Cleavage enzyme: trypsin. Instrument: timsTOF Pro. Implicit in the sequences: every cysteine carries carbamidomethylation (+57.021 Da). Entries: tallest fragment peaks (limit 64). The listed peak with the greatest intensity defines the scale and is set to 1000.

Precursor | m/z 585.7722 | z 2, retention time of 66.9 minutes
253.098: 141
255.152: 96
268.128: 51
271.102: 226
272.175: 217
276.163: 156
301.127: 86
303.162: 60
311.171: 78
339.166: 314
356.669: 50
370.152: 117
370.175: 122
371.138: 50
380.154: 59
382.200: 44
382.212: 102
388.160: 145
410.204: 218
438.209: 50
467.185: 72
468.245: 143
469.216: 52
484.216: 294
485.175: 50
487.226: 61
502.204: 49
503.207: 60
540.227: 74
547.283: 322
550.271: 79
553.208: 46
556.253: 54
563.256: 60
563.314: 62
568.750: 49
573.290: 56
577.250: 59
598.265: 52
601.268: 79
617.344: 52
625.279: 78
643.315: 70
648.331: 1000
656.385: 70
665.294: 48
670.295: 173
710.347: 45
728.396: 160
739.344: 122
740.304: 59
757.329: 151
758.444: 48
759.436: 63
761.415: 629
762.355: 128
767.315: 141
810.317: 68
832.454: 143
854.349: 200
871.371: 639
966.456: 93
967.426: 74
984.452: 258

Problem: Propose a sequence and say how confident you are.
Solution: WLNSWNVHD
Conf.: secure, 99%

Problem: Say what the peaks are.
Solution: 271.102 (y2); 272.175 (a2); 370.152 (int NSW-H2O); 370.175 (y3); 388.160 (int NSW); 467.185 (y4-NH3); 484.216 (y4); 502.204 (int NSWN); 670.295 (y5); 740.304 (y6-NH3); 757.329 (y6); 854.349 (y7-NH3); 871.371 (y7); 967.426 (y8-NH3); 984.452 (y8)